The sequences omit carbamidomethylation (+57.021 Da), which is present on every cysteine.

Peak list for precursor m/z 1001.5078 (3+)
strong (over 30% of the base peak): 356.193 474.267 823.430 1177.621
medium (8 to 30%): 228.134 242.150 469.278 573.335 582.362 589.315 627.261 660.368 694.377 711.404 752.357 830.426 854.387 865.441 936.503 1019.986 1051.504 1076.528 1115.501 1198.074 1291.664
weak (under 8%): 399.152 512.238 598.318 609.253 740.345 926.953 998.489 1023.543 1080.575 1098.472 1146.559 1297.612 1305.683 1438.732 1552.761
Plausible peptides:
- NIQILEPGDELDLNFNPGSIYSVPTTR - confident, 99%
Modified residues: none | Formula: C133H208N34O45 | Calculated mass: 3001.5033 Da | Precursor error: -0.6 ppm | Bonds covered: 15 of 26 | From protein: Uncharacterized protein (NEMVEDRAFT_v1g206996, A7S577) | Taxon: Nematostella vectensis
Ions assigned:
b2: 228.134
internal-IQ: 242.150
b3: 356.193
internal-EPGD: 399.152
b4: 469.278
y4: 474.267
internal-PGDEL: 512.238
y5: 573.335
b5: 582.362
y11++: 589.315
internal-PGDELD: 627.261
y6: 660.368
b6-NH3: 694.377
b6: 711.404
y7: 823.430
y9: 1023.543
y10: 1080.575
y21++: 1146.559
y11: 1177.621
y12: 1291.664
y13: 1438.732
y14: 1552.761

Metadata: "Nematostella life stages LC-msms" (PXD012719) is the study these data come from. Biological source: Nematostella vectensis. Enzyme: trypsin. MS2 spectra: HCD, acquired on Q Exactive.